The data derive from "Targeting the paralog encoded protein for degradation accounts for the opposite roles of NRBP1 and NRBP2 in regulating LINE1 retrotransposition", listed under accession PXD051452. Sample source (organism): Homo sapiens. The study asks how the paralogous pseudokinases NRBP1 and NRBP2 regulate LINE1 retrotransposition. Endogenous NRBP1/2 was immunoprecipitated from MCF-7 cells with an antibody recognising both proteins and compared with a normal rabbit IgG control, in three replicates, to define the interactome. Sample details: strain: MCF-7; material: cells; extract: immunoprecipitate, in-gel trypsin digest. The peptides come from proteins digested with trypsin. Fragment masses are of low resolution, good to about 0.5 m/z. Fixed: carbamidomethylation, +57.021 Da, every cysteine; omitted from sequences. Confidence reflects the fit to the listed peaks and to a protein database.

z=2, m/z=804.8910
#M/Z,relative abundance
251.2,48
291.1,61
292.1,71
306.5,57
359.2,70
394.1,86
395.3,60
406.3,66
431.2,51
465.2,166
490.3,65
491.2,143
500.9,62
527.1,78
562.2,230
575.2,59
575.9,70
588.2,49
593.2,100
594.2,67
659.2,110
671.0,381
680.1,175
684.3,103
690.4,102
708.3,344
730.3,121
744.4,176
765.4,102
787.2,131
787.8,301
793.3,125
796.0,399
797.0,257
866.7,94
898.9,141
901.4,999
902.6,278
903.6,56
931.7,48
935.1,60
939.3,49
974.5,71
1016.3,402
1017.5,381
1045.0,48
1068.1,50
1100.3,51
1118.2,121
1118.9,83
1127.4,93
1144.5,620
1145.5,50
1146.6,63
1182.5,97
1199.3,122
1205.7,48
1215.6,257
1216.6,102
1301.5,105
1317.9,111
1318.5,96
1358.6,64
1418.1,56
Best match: SYE[Methyl]AQDPEIASLSGK (fairly confident, 90%)
Theoretical neutral mass: 1607.7679 Da; Mass error: -0.3 ppm; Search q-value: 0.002; Protein match: Protein C10 (C12orf57, Q99622); Organism: Homo sapiens; Observed mass: 1607.767 Da; Residues whose order the peaks leave open: S1-Y2, P7-I9, S13-K15
Fragment matches: 291.1 y3 | 491.2 y5 | 562.2 y6 | 901.4 y9 | 1016.3 y10 | 1144.5 y11 | 1215.6 y12 | 1358.6 y13 | 251.2 b2 | 394.1 b3 | 465.2 b4 | 593.2 b5 | 708.3 b6 | 1205.7 b11 | 1318.5 b12 | 1127.4 y11-NH3 | 575.2 b5-H2O | 787.2 b7-H2O | 1100.3 b10-H2O | 1301.5 b12-NH3 | 680.1 a6 or y13 2+ | 796.0 precursor-H2O 2+ | 902.6 y9 isotope | 1145.5 y11 isotope | 1216.6 y12 isotope